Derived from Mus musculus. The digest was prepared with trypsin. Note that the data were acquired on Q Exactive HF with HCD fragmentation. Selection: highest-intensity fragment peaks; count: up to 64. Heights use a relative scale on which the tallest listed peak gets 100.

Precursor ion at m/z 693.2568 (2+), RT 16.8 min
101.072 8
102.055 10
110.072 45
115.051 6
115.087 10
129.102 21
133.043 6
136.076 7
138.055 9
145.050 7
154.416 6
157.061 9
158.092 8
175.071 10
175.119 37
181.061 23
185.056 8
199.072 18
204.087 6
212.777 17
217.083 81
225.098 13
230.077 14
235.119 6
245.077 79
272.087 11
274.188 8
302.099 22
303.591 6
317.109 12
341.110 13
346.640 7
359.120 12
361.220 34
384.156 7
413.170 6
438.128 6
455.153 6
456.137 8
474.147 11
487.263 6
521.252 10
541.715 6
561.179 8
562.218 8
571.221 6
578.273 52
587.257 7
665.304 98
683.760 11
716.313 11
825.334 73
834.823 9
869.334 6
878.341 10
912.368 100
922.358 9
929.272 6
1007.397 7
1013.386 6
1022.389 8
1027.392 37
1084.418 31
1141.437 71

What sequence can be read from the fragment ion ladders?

Precursor (2+) at m/z 693.2568: neutral mass 1384.499 Da.

y ladder, starting at 19.018 for water plus a proton, read from the C-terminus:
y1 175.119: +156.101 = R
y2 274.188: +99.069 = V
y3 361.220: +87.032 = S
y4 521.252: +160.032 = C(+57.02)
y5 578.273: +57.021 = G
y6 665.304: +87.031 = S
y7 825.334: +160.030 = C(+57.02)
y8 912.368: +87.034 = S
y9 1027.392: +115.024 = D
y10 1084.418: +57.026 = G
y11 1141.437: +57.019 = G
Between the last y ion and the whole peptide (MH+): 244.07 = maybe D + E, or M(+15.99) + P; order not shown

b series | from N-terminus | start H+ (1.007):
b2 245.077: +244.070 = maybe D + E, or M(+15.99) + P; order not shown
b3 302.099: +57.022 = G
b4 359.120: +57.021 = G
b5 474.147: +115.027 = D
b6 561.179: +87.032 = S

The steps fix [244.070 Da]GGDSC(cam)SGC(cam)SVR, where a mass stands for residues that they leave open.

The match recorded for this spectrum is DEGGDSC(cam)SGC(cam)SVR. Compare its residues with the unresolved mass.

- DE: calculated 244.070, observed 244.070
Whole peptide: calculated 1384.498 Da, measured 1384.499.

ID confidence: high, 99%
Peak identities: imm. E = 102.055 | internal-GG = 115.051 | imm. C(cam) = 133.043 | y1-17 = 158.092 | y1 = 175.119 | a2 = 217.083 | internal-GGD = 230.077 | b2 = 245.077 | y2 = 274.188 | b3 = 302.099 | internal-GGDS = 317.109 | b4-18 = 341.110 | b4 = 359.120 | y3 = 361.220 | y7^2 = 413.170 | b5-18 = 456.137 | b5 = 474.147 | y4 = 521.252 | b6 = 561.179 | y11-18^2 = 562.218 | y11^2 = 571.221 | y5 = 578.273 | y6 = 665.304 | y7 = 825.334 | y8 = 912.368 | y9 = 1027.392 | y10 = 1084.418 | y11 = 1141.437